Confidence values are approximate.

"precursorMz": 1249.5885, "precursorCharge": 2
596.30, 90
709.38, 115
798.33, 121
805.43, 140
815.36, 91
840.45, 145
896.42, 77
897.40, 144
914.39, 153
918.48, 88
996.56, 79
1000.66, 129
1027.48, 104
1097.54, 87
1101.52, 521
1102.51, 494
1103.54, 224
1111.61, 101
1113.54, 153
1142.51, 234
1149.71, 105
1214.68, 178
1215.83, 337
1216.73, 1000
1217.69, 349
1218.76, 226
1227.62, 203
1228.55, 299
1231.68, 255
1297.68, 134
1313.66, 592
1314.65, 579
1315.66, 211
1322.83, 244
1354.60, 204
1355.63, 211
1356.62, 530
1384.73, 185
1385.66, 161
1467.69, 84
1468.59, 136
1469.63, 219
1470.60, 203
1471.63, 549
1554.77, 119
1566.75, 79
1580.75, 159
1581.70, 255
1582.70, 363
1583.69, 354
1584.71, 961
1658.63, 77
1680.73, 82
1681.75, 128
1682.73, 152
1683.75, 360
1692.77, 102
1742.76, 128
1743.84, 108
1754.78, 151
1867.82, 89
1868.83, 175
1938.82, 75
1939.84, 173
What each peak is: 596.30: y6, 709.38: y7, 840.45: y8, 1113.54: y10, 1228.55: y11, 1356.62: y13, 1471.63: y14, 1584.71: y15, 1683.75: y16, 1754.78: y17, 1868.83: y18, 1939.84: y19, 1149.71: y23++, 815.36: b9, 914.39: b10, 1027.48: b11, 1142.51: b12, 1658.63: b17, 1566.75: y15-H2O, 798.33: b9-NH3, 896.42: b10-H2O, 897.40: b10-NH3
Best hit: AEGSDVANAVLDGADC[Carbamidomethyl]IMLSGETAK[Label:2H(4)] 0.99
PTMs: carbamidomethylation on C16 and a SILAC label on K25; Molecular formula: C101H164[2H]4N28O41S2; Calculated monoisotopic mass: 2497.1614 Da; Precursor mass error: +0.4 ppm; Matched intensity: 34%; Bonds covered: 13 of 24; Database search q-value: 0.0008; Species: Homo sapiens; Residues the ladder does not order: A1-E2, G3-V6, G13-A14, C16-I17, S20-K25

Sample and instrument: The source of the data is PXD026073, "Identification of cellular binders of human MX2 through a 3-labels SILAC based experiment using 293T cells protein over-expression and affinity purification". The sample analysed here came from Homo sapiens. Recorded for this sample: strain: 293T; material: cell lysate; extract: streptavidin affinity purification. Proteins were cut into peptides with trypsin. Mass spectrometer used: LTQ Orbitrap Velos. Fragments were measured at unit resolution, so match them within 0.5 m/z.